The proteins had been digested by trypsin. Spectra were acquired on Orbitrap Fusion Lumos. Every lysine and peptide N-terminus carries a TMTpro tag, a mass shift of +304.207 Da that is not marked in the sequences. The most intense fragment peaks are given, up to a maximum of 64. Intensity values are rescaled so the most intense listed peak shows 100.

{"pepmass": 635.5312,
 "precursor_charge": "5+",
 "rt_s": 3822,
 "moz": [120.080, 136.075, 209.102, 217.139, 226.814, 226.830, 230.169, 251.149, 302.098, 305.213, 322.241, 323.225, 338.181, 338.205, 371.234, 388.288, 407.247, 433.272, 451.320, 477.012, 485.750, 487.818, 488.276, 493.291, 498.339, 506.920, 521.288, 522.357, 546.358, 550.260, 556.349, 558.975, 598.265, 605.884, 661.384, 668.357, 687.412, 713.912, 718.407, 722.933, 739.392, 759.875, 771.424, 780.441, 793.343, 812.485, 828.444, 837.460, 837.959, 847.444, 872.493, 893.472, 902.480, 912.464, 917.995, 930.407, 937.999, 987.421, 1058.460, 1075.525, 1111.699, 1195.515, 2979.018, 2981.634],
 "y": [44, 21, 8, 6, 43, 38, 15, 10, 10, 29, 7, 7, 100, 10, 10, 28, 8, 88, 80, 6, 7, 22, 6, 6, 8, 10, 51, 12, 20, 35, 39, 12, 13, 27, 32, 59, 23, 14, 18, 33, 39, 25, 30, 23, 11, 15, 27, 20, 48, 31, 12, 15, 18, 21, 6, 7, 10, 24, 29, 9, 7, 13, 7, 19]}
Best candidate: QIDGEFKDNPLLHAGHNEPDYR (firm, 99%)
Modifications: only the fixed ones
Molecular formula: C128[13C]14H215N35[15N]4O43
Theoretical neutral mass: 3172.6187 Da
Share of listed intensity explained: 43%
Bonds covered: 15 of 21
Interpreted peaks: {"120.080": "immonium F", "136.075": "immonium Y", "302.098": "int(DGE)", "305.213": "intact tag", "338.181": "y2", "433.272": "b1", "506.920": "y13³⁺", "546.358": "b2", "550.260": "y4", "598.265": "y10²⁺", "661.384": "b3", "713.912": "b7²⁺", "718.407": "b4", "759.875": "y13²⁺", "771.424": "b8²⁺", "793.343": "y6", "828.444": "b9²⁺", "847.444": "b5", "930.407": "y7", "987.421": "y8", "1058.460": "y9", "1195.515": "y10"}